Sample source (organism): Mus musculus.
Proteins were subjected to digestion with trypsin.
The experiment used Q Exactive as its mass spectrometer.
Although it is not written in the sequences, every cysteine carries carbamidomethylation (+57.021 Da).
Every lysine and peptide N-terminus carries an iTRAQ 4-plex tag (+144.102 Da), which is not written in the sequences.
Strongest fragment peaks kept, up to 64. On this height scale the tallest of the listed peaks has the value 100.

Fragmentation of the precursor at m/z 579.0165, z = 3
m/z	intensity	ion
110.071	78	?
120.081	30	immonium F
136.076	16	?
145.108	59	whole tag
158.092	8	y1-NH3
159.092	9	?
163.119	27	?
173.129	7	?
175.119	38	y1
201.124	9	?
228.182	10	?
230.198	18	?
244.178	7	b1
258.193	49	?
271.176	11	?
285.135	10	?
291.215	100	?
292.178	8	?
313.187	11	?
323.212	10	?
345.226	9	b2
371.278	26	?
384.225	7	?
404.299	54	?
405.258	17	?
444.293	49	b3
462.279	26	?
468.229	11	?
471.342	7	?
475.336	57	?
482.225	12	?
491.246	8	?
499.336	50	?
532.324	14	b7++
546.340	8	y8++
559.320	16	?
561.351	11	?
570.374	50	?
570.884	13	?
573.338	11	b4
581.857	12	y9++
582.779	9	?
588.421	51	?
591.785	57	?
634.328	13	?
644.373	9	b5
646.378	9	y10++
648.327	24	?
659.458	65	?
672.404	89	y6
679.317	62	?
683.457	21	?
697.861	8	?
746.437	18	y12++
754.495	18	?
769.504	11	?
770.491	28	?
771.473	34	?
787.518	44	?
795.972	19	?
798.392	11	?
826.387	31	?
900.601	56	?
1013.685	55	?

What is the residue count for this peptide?
It contains 13 residues.

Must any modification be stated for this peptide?
The answer is no.

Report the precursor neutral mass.
Mass (neutral) 1734.028 Da, computed as (m/z − 1.00728) × 3.

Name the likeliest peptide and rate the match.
{"VTVEAFKPLLSSR": "near certain"}

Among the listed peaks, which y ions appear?
y1, y6, y8, y9, y10 and y12.

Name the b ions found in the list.
b1, b2, b3, b4, b5 and b7.